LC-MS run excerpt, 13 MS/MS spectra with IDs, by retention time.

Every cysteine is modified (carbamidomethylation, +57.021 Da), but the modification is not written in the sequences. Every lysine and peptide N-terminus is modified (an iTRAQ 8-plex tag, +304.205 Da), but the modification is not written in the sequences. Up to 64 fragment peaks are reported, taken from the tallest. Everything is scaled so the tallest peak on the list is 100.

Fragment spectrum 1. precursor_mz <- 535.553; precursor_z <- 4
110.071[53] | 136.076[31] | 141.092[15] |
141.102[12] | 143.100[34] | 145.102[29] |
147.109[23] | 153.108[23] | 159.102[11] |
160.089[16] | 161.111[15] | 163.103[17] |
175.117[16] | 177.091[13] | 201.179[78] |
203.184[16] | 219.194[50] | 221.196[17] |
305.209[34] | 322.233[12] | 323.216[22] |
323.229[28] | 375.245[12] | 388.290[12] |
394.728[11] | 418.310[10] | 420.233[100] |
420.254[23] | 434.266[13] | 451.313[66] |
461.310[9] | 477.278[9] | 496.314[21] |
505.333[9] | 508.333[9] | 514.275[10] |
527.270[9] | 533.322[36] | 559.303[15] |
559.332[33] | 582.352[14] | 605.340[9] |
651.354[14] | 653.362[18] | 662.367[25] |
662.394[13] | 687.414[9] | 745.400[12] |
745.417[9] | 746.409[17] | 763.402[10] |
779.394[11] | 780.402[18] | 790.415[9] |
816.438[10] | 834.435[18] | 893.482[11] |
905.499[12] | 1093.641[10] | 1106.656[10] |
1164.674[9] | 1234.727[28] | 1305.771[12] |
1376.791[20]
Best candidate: DLETAAAGDKPSTVR [almost certain]
Formula: C77[13C]14H155N25[15N]2O31
Share of listed intensity explained: 26%
Bond coverage: 9 of 14
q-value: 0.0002
Order not shown by the fragments: A7-G8, K10-V14
Fragment annotation:
- y1, 175.117
- b1, 420.233
- y6^2, 496.314
- a2, 505.333
- b2, 533.322
- y10^2, 653.362
- b3, 662.367
- b4-H2O, 745.400
- b4, 763.402
- b5-H2O, 816.438
- b5, 834.435
- b6, 905.499
- y7, 1106.656
- y9, 1234.727
- y11, 1376.791

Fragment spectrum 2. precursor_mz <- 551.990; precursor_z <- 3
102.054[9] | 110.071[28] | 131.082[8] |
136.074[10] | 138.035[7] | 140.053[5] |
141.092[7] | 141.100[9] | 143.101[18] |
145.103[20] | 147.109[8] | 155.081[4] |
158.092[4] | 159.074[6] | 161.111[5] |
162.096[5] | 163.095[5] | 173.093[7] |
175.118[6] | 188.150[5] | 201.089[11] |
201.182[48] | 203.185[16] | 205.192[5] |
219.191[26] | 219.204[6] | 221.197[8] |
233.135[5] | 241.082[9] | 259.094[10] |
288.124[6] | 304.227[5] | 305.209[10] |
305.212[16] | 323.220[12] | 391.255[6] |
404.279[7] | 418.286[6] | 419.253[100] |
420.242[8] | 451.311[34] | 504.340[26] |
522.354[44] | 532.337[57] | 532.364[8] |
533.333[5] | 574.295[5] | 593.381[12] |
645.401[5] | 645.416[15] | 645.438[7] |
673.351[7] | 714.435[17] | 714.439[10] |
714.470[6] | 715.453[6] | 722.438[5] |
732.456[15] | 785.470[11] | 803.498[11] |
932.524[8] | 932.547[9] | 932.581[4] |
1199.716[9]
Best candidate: NILSAEEAAK [almost certain]
Formula: C58[13C]14H124N18[15N]2O23
Share of listed intensity explained: 46%
Bond coverage: 9 of 9
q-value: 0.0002
Order not shown by the fragments: none
Fragment annotation:
- Imm-E, 102.054
- int SA-CO, 131.082
- int SA, 159.074
- tag ion, 305.209
- a1, 391.255
- b1, 419.253
- y1, 451.311
- a2, 504.340
- y2, 522.354
- b2, 532.337
- y3, 593.381
- b3, 645.416
- b4-H2O, 714.439
- y4, 722.438
- b4, 732.456
- b5-H2O, 785.470
- b5, 803.498
- b6, 932.524

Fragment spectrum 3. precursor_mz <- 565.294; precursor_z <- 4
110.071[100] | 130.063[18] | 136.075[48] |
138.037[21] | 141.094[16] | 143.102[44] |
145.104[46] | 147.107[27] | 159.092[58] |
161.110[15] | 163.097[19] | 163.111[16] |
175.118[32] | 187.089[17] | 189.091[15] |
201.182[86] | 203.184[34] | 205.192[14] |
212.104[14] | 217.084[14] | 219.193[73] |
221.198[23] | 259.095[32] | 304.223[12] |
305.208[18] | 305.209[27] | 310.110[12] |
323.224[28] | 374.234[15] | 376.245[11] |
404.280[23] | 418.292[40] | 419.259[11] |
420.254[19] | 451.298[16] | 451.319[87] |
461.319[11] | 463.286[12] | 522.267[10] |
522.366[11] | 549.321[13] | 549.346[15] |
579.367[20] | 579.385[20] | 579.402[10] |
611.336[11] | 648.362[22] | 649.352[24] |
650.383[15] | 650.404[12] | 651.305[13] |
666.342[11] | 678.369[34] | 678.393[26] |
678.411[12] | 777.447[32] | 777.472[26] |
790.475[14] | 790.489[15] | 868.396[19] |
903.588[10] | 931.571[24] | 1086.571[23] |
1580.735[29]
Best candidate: LMEVHGDYSEDVGAK [almost certain]
Formula: C84[13C]14H156N24[15N]2O32S
Share of listed intensity explained: 28%
Bond coverage: 9 of 14
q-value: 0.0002
Order not shown by the fragments: H5-D7, Y8-D11
Fragment annotation:
- Imm-H, 110.071
- Imm-Y, 136.075
- b1, 418.292
- y1, 451.319
- y2, 522.366
- b2, 549.346
- y3, 579.385
- a3, 650.383
- b3, 678.369
- b4, 777.447
- b7, 1086.571
- b11, 1580.735

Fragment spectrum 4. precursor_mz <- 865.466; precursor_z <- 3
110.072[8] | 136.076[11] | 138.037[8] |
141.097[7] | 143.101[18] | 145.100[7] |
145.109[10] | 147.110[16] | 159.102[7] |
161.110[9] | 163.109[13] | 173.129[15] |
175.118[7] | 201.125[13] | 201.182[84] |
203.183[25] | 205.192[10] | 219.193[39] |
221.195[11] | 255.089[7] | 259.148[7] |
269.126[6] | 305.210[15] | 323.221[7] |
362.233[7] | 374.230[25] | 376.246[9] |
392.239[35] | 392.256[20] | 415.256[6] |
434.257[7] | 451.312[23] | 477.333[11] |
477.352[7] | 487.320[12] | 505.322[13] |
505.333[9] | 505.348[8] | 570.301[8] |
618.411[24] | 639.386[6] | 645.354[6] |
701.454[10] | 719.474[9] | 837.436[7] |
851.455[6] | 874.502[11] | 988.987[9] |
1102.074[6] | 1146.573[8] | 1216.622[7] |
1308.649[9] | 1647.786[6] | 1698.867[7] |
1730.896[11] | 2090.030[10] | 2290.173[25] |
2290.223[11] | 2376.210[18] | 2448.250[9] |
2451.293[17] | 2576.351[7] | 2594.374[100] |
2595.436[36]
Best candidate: SIITVETEEEREPYYK [highly likely]
Formula: C102[13C]14H184N26[15N]2O38
Share of listed intensity explained: 32%
Bond coverage: 7 of 15
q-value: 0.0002
Protein match: glutathione transferase (Ahy_B03g062659, A0A444ZV31)
Taxon: Arachis hypogaea
Order not shown by the fragments: V5-E6, T7-E12, P13-Y15
Fragment annotation:
- Imm-Y, 136.076
- tag ion, 305.210
- b1, 392.239
- y1, 451.312
- a2, 477.333
- b2-H2O, 487.320
- b2, 505.333
- b3, 618.411
- b4-H2O, 701.454
- b4, 719.474
- y4, 874.502
- y13^2, 988.987
- y15^2, 1102.074
- y10, 1647.786
- y14, 2090.030
- parent, 2594.374

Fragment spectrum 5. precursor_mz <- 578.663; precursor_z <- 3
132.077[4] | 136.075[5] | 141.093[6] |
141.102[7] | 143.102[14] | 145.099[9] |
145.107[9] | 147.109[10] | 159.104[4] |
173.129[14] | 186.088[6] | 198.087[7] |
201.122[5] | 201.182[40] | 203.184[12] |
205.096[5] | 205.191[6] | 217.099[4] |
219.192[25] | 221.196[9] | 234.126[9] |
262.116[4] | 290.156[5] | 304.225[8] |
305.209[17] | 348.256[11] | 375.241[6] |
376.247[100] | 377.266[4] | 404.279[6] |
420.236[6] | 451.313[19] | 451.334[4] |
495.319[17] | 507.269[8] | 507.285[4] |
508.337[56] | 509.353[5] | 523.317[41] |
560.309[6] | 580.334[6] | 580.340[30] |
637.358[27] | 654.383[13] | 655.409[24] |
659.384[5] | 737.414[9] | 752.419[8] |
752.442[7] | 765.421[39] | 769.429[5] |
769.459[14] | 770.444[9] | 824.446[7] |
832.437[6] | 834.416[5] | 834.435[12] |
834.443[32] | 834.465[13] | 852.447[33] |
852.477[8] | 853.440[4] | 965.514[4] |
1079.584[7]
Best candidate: AFGGQSLNFGK [almost certain]
Formula: C65[13C]14H124N20[15N]2O21
Share of listed intensity explained: 59%
Bond coverage: 10 of 10
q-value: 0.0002
Order not shown by the fragments: none
Fragment annotation:
- int SL-CO, 173.129
- int GQ, 186.088
- int SL, 201.122
- int FG, 205.096
- int NF, 262.116
- tag ion, 305.209
- a1, 348.256
- b1, 376.247
- y1, 451.313
- a2, 495.319
- y2, 508.337
- b2, 523.317
- b3, 580.340
- b4, 637.358
- y3, 655.409
- y4-NH3, 752.419
- b5, 765.421
- y4, 769.459
- b6-H2O, 834.443
- b6, 852.447
- b8, 1079.584

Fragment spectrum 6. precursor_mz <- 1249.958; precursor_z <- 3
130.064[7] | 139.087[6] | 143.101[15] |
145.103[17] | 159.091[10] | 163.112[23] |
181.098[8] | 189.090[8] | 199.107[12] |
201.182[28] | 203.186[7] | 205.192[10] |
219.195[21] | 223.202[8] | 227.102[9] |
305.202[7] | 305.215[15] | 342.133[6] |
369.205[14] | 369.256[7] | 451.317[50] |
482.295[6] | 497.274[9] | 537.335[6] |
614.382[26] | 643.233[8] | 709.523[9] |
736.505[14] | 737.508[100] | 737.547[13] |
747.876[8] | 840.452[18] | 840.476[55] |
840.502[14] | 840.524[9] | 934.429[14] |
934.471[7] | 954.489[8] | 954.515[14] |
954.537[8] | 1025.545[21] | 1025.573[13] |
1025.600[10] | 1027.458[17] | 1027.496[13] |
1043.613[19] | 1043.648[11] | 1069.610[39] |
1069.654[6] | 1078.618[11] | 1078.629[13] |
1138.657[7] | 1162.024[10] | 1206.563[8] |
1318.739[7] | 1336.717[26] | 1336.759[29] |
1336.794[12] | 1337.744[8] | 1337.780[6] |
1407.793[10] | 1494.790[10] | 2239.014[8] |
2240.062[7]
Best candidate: KPEDWDDEEDGEWTAPTIANPEYK [almost certain]
Formula: C146[13C]21H247N38[15N]3O56
Share of listed intensity explained: 50%
Bond coverage: 14 of 23
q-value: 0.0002
Order not shown by the fragments: P2-D4, W5-D7, E8-D10, G11-E12, P16-T17, P21-E22
Fragment annotation:
- Imm-W, 159.091
- int PT-H2O, 181.098
- int PT, 199.107
- int PE, 227.102
- b1^2, 369.256
- y1, 451.317
- int PTIAN, 497.274
- y2, 614.382
- int PEDWD, 643.233
- a1, 709.523
- b1, 737.508
- b7^2, 747.876
- y4, 840.476
- b10^2, 934.429
- y5, 954.515
- y6, 1025.545
- b12^2, 1027.458
- b4, 1078.629
- y7, 1138.657
- b14-H2O^2, 1162.024
- b15^2, 1206.563
- y9-H2O, 1318.739
- y9, 1336.759
- y10, 1407.793
- b7, 1494.790
- b13, 2240.062

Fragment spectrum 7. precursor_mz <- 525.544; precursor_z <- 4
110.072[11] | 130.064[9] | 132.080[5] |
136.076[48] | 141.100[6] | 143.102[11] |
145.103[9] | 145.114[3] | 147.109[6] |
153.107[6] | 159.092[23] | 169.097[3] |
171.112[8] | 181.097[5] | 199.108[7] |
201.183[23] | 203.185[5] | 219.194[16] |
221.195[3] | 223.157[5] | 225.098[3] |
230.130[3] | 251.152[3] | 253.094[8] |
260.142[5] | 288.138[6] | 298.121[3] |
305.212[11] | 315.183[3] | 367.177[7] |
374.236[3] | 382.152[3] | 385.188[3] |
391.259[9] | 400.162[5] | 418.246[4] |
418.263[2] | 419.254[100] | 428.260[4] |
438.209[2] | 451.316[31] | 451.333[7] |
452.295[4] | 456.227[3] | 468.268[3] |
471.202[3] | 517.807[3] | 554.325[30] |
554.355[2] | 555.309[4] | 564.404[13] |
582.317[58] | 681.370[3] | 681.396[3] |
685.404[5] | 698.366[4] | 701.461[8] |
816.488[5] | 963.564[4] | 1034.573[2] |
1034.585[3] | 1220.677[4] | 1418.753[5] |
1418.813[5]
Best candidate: NYVPTWAFDHIK [almost certain]
Formula: C86[13C]14H147N23[15N]2O24
Share of listed intensity explained: 70%
Bond coverage: 10 of 11
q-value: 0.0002
Order not shown by the fragments: P4-T5
Fragment annotation:
- Imm-H, 110.072
- Imm-Y, 136.076
- Imm-W, 159.092
- int PT-CO, 171.112
- int PT-H2O, 181.097
- int PT, 199.108
- int HI-CO, 223.157
- int DH-CO, 225.098
- int HI, 251.152
- int DH, 253.094
- tag ion, 305.212
- int PTW-H2O, 367.177
- int PTW, 385.188
- a1, 391.259
- int FDH, 400.162
- b1, 419.254
- y1, 451.316
- int PTWA, 456.227
- int AFDH, 471.202
- y6^2, 517.807
- a2, 554.325
- y2, 564.404
- b2, 582.317
- b3, 681.396
- y3, 701.461
- y4, 816.488
- y5, 963.564
- y6, 1034.585
- y7, 1220.677
- y9, 1418.753

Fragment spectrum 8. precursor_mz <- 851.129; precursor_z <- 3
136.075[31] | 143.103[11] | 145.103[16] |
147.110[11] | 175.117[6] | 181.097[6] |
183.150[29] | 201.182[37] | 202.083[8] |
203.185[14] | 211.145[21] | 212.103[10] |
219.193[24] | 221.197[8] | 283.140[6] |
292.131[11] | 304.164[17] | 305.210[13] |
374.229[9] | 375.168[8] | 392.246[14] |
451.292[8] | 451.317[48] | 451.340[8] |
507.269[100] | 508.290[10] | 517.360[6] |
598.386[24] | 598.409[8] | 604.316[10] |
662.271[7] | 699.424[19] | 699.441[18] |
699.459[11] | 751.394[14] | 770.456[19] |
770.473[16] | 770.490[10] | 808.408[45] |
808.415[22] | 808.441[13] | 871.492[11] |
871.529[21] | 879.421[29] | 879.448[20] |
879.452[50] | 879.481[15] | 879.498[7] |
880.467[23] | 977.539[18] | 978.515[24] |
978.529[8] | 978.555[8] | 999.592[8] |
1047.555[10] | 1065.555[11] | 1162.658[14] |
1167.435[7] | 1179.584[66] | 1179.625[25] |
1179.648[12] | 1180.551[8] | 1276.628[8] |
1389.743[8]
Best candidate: SDPFGAVSNPLYQTATFK [almost certain]
Formula: C103[13C]14H179N27[15N]2O34
Share of listed intensity explained: 54%
Bond coverage: 17 of 17
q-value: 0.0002
Protein match: Cystathionine beta-lyase, chloroplastic (Ahy_A06g026877, A0A445CM19)
Taxon: Arachis hypogaea
Order not shown by the fragments: none
Fragment annotation:
- Imm-Y, 136.075
- int PL-CO, 183.150
- int SN, 202.083
- int PL, 211.145
- int NP, 212.103
- int YQ, 292.131
- tag ion, 305.210
- b1, 392.246
- y1, 451.317
- b2, 507.269
- y2, 598.386
- b3, 604.316
- y3, 699.441
- b4, 751.394
- y4, 770.473
- b5, 808.415
- y5, 871.529
- b6, 879.452
- b7, 978.515
- y6, 999.592
- b8-H2O, 1047.555
- b8, 1065.555
- y7, 1162.658
- b9, 1179.584
- b10, 1276.628
- b11, 1389.743

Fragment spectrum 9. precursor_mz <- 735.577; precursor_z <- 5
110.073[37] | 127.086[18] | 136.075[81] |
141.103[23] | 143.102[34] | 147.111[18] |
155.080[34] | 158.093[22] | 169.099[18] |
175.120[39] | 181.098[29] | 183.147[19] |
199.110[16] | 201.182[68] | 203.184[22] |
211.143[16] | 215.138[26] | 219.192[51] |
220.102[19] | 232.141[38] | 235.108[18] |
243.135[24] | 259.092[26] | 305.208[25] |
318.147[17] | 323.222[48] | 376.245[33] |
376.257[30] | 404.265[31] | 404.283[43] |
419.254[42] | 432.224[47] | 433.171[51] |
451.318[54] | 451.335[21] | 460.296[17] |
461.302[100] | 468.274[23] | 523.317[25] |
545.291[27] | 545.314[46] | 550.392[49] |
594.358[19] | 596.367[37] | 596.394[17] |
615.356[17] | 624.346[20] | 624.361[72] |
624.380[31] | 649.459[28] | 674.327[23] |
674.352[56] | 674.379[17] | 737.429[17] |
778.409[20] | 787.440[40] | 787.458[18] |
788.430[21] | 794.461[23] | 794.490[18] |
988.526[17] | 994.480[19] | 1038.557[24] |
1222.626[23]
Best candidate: VGYIGPATDFNYDHQHLGTGPQTLLEIAEGR [highly likely]
Formula: C157[13C]7H249N44[15N]O51
Share of listed intensity explained: 35%
Bond coverage: 11 of 30
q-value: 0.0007
Protein match: NADH dehydrogenase [ubiquinone] iron-sulfur protein 1, mitochondrial (Ahy_A03g011295, A0A445DQB8)
Taxon: Arachis hypogaea
Order not shown by the fragments: I4-G5, P6-L24
Fragment annotation:
- Imm-H, 110.073
- Imm-Y, 136.075
- y1-NH3, 158.093
- y1, 175.120
- y3^2, 181.098
- y2, 232.141
- b1, 404.283
- y4, 432.224
- b2, 461.302
- y5, 545.314
- a3, 596.367
- b3, 624.361
- y6, 674.352
- y7, 787.440
- b5, 794.461

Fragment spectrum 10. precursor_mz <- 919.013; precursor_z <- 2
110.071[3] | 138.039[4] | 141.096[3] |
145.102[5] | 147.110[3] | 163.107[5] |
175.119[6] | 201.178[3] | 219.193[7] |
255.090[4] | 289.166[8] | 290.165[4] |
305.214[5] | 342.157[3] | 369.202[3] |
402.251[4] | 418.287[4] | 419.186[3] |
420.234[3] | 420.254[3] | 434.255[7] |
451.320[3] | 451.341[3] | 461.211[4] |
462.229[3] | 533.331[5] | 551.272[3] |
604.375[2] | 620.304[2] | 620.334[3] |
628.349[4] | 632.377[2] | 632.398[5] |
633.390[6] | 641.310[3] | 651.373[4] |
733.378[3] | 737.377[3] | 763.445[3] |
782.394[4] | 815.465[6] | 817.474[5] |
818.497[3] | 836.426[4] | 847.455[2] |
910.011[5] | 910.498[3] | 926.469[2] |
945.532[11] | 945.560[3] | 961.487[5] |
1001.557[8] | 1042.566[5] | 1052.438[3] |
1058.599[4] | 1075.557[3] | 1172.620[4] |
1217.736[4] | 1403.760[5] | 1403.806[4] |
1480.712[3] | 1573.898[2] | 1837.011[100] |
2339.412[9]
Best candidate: EGEINNLLTFGIGR [highly likely]
Formula: C74[13C]7H133N22[15N]O25
Share of listed intensity explained: 38%
Bond coverage: 4 of 13
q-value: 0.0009
Order not shown by the fragments: G2-N6, L8-G13
Fragment annotation:
- y1, 175.119
- tag ion, 305.214
- b1, 434.255
- y7, 763.445
- parent-H2O^2, 910.011
- parent-NH3^2, 910.498
- b6, 961.487
- y13, 1403.760
- parent, 1837.011

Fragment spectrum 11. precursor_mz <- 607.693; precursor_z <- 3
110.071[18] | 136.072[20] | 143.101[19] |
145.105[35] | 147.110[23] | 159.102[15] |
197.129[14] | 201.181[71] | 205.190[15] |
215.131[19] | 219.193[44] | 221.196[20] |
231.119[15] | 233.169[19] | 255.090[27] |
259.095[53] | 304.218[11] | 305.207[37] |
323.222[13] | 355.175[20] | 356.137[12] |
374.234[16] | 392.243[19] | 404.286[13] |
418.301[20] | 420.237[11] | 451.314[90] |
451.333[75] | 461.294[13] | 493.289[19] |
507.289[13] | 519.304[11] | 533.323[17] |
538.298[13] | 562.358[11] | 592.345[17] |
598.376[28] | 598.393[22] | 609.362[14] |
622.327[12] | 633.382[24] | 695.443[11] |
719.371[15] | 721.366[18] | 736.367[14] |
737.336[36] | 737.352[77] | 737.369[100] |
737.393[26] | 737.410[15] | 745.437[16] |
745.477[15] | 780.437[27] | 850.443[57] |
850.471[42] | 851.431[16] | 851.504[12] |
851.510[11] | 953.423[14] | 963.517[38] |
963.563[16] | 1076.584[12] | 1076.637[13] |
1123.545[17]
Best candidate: STEDLLLFFK [almost certain]
Formula: C72[13C]14H137N17[15N]2O23
Share of listed intensity explained: 23%
Bond coverage: 9 of 9
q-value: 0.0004
Order not shown by the fragments: none
Fragment annotation:
- b1, 392.243
- y1, 451.314
- b2, 493.289
- y2, 598.393
- b3, 622.327
- b4, 737.369
- y3, 745.437
- b5, 850.443
- b6, 963.517

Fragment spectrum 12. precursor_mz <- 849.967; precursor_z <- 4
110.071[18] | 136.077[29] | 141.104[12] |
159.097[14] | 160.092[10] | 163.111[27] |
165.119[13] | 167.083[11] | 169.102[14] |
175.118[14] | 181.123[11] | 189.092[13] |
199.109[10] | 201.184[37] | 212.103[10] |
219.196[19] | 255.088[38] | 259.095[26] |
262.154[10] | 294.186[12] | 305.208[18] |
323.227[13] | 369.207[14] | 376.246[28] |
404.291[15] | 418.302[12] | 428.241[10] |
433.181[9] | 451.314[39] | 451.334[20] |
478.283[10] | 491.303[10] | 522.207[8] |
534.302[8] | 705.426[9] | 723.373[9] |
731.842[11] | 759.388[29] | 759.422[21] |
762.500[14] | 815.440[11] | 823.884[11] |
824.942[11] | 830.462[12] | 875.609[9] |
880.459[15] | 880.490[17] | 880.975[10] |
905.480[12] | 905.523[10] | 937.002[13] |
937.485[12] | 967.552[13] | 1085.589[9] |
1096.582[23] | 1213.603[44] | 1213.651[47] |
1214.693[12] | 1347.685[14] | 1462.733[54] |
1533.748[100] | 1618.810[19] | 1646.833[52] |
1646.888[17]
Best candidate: AISEYVEHNDAILLVVIPASQAPEISASR [highly likely]
Formula: C144[13C]7H246N39[15N]O48
Share of listed intensity explained: 33%
Bond coverage: 12 of 28
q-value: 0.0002
Order not shown by the fragments: I2-V6, H8-N9, D10-A11, V15-I17, P18-A22, P23-A27
Fragment annotation:
- Imm-H, 110.071
- Imm-Y, 136.077
- y1, 175.118
- y2, 262.154
- b1, 376.246
- y7, 759.388
- b13^2, 880.459
- b14^2, 937.002
- b6, 967.552
- b7, 1096.582
- y12, 1213.603
- b9, 1347.685
- b11, 1533.748
- b12, 1646.833

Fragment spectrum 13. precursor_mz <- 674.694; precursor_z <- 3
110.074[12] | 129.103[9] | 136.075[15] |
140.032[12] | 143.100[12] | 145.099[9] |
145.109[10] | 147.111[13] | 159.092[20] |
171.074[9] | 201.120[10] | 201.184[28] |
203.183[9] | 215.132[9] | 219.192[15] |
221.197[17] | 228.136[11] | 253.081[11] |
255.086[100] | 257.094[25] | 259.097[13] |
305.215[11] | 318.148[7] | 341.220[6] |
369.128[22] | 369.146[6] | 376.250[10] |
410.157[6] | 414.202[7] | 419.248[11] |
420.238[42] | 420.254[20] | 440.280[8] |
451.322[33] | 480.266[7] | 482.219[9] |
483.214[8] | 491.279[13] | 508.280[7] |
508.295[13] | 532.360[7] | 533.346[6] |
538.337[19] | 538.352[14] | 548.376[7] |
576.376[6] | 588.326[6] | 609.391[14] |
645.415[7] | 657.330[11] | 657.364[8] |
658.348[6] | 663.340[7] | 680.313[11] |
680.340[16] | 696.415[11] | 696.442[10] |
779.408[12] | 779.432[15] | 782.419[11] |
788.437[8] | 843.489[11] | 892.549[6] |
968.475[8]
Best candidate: DPASLLNDLVGDGIYR [highly likely]
Formula: C82[13C]7H144N23[15N]O29
Share of listed intensity explained: 14%
Bond coverage: 6 of 15
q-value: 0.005
Order not shown by the fragments: P2-A3, S4-L5, L6-L9, G11-D12, G13-R16
Fragment annotation:
- Imm-Y, 136.075
- tag ion, 305.215
- b1, 420.238
- y4, 508.295
- b3, 588.326
- y6, 680.340
- y7, 779.408
- b5, 788.437

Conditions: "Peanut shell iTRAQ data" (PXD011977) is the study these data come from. Source organism: Arachis hypogaea. Sample conditions: run type: fraction series; material: shell; extract: high-pH reversed-phase peptide fraction; itraq channels: mixed treatment conditions. The sample was digested using trypsin. The data come from TripleTOF 5600.